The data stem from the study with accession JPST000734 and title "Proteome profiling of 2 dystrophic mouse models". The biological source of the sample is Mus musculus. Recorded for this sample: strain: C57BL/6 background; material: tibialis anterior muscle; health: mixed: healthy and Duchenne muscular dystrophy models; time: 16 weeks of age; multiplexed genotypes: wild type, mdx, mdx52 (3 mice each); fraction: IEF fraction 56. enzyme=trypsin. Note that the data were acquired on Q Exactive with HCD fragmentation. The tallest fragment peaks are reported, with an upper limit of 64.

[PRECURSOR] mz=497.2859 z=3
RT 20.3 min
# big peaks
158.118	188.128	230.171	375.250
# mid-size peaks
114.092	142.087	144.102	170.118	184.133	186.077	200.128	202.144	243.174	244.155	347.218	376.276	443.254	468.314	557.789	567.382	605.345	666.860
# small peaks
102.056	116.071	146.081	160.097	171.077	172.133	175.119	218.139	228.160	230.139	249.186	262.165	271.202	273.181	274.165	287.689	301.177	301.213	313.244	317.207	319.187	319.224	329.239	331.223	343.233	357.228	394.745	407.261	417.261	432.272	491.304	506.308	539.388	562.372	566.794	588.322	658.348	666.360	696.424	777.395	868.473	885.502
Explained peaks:
376.276,y1 +K(tmt)
491.304,y2 +D
605.345,y3 +N
777.395,y5 +GD
329.239,b1 +(tmt)-V
243.174,b2²⁺ +R
357.228,b4²⁺ +VE
885.502,b6 +GD
443.254,b6²⁺
557.789,b8²⁺ +ND
588.322,y3-NH3
468.314,b2-NH3
567.382,b3-NH3
696.424,b4-NH3
868.473,b6-NH3
102.056,imm. E
230.171,whole tag
Proposed sequence: (tmt)-VRVEGDNDK(tmt)
Confidence in the match: very high, 99%
Modifications: a TMT 6/10/11-plex tag on the N-terminus and a TMT 6/10/11-plex tag on K9; Molecular formula: C57[13C]8H110N16[15N]2O21; Intensity explained: 31%; Bonds covered: 6 of 8; Source protein: RNA-binding protein FXR2 (Fxr2, Q9WVR4); Position in protein: 326-334; Species: Mus musculus; Measured neutral mass: 1488.836 Da; Order not fixed by the main ion series: V3-E4, G5-D6